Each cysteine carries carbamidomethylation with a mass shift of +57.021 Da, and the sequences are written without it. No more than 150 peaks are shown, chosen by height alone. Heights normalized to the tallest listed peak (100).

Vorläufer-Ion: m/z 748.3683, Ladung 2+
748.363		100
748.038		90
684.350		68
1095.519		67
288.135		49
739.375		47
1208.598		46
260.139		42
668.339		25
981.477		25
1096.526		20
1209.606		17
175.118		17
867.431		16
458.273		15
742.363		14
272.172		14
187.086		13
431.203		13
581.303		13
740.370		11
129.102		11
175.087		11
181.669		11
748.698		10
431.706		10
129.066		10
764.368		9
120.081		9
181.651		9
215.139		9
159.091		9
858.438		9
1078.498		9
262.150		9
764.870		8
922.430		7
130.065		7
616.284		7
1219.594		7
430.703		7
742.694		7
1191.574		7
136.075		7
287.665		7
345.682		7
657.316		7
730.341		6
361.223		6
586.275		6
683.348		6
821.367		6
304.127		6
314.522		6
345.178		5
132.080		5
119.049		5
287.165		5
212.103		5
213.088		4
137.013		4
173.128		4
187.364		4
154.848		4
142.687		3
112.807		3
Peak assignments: 175.118 (y1), 262.150 (y2), 361.223 (y3), 581.303 (y5), 668.339 (y6), 739.375 (y7), 867.431 (y8), 981.477 (y9), 1095.519 (y10), 1208.598 (y11), 288.135 (b2), 1078.498 (y10-NH3), 1191.574 (y11-NH3), 260.139 (a2), 748.363 (precursor^2+), 136.075 (immonium Y), 159.091 (immonium W), 1096.526 (y10 M+1), 1209.606 (y11 M+1)
Possible identities:
#1 TWLNNQASGYVSR | near certain
Mods: none
Molecular formula: C65H98N20O21
Calculated monoisotopic mass: 1494.7215 Da
Precursor error: +0.3 ppm
Protein match: Uncharacterized protein (Rv3081, O53298)
Precursor neutral mass: 1494.722 Da

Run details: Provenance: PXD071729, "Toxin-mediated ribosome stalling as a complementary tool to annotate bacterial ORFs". Species sampled: Mycobacterium tuberculosis H37Rv. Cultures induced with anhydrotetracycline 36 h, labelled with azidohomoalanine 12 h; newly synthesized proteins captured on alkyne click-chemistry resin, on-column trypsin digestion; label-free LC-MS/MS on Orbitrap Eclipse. Enzymatic digestion was performed using trypsin. Which instrument? Orbitrap Eclipse.